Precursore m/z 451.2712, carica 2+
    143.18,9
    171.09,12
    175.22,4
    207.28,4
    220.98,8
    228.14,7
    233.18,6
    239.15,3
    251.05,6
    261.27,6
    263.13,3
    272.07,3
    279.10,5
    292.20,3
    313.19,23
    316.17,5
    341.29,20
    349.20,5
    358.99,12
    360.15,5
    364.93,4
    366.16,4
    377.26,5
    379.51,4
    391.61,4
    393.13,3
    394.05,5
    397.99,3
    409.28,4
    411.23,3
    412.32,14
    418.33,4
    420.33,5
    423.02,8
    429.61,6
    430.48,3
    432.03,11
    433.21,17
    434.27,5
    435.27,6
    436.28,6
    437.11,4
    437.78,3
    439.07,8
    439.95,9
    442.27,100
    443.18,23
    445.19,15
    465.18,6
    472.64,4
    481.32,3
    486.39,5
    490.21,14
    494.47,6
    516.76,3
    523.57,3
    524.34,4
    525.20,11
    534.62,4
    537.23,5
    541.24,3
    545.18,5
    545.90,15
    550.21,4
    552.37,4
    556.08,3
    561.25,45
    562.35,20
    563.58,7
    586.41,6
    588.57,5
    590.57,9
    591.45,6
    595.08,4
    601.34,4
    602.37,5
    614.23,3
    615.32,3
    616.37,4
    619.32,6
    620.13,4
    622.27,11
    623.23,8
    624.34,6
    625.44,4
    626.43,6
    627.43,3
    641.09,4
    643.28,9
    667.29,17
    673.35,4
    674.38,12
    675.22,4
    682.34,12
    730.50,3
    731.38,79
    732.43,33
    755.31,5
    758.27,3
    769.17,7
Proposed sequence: GLGLALTEK
Reliability: secure, 99%
Competing matches: none in contention
Modified residues: none | Chemical formula: C40H72N10O13 | Precursor error: -0.2 ppm | Explained intensity: 47% | Bonds covered: 7 of 8 | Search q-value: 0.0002 | Residues the ladder does not order: G1-L2
Peaks accounted for:
143.18: a2
171.09: b2
228.14: b3
313.19: a4
341.29: b4
377.26: y3
412.32: b5
442.27: p-H2O^2+
490.21: y4
525.20: b6
561.25: y5
562.35: y5 isotope
626.43: b7
674.38: y6
675.22: y6 isotope
731.38: y7
732.43: y7 isotope
755.31: b8

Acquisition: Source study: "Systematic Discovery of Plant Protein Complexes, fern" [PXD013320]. Sample: Ceratopteris richardii. Conditions of this sample: run type: fraction series; material: frond extract; extract: native extract, size exclusion chromatography. Proteolytic enzyme: trypsin. Mass spectrometer used: Orbitrap Fusion. Fragment m/z values are accurate only to about 0.5.